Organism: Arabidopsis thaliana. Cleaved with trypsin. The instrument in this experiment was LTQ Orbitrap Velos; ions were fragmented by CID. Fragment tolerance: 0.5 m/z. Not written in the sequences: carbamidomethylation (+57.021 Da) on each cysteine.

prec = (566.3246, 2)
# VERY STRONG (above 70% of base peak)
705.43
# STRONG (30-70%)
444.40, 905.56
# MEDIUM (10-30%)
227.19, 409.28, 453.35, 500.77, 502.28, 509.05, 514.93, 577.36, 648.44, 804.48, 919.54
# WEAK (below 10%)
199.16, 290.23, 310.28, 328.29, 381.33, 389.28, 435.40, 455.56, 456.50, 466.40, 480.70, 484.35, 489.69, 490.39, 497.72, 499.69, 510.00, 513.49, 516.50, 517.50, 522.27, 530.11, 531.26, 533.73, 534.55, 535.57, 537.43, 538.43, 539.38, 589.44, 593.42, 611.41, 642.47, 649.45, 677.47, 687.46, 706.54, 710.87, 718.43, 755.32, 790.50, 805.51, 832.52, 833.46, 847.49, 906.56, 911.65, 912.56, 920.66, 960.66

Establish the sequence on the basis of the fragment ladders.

Precursor at m/z 566.3246 and 2+, hence neutral mass 1130.635 Da.

In the y series, reading runs from the C-terminus and begins at water plus a proton (19.018):
y2 290.23: +271.21 = a gap consistent with D + R
y3 389.28: +99.05 = V
y4 490.39: +101.11 = T
y5 577.36: +86.97 = S
y6 648.44: +71.08 = A
y7 705.43: +56.99 = G
y8 804.48: +99.05 = V
y9 905.56: +101.08 = T
From: last y ion; to: whole peptide (MH+); difference: 226.08 = a gap consistent with E + P, or L/I + L/I

In the b series, reading runs from the N-terminus and begins at a proton (1.007):
b2 227.19: +226.18 = a gap consistent with E + P, or L/I + L/I
b3 328.29: +101.10 = T
b(n) 484.35: +156.06 = a gap consistent with R, or G + V
b(n) 642.47: +158.12 = a gap consistent with A + S, or G + T

Partial sequence: [226.18 Da]TVGASTV[271.21 Da].

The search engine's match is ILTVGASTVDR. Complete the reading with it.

Gap 226.18 -> IL (226.168)
Gap 271.21 -> DR (271.128)
The peptide's calculated mass is 1130.630 Da.

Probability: 0.99
Ions assigned: 199.16 [a2] | 227.19 [b2] | 290.23 [y2] | 310.28 [b3-H2O] | 328.29 [b3] | 389.28 [y3] | 409.28 [b4-H2O] | 444.40 [y9-H2O^2] | 453.35 [y9^2] | 466.40 [b5-H2O] | 484.35 [b5] | 490.39 [y4] | 537.43 [b6-H2O] | 538.43 [b6-H2O iso1] | 577.36 [y5] | 642.47 [b7] | 648.44 [y6] | 649.45 [y6 iso1] | 687.46 [y7-H2O] | 705.43 [y7] | 706.54 [y7 iso1] | 804.48 [y8] | 805.51 [y8 iso1] | 905.56 [y9] | 906.56 [y9 iso1]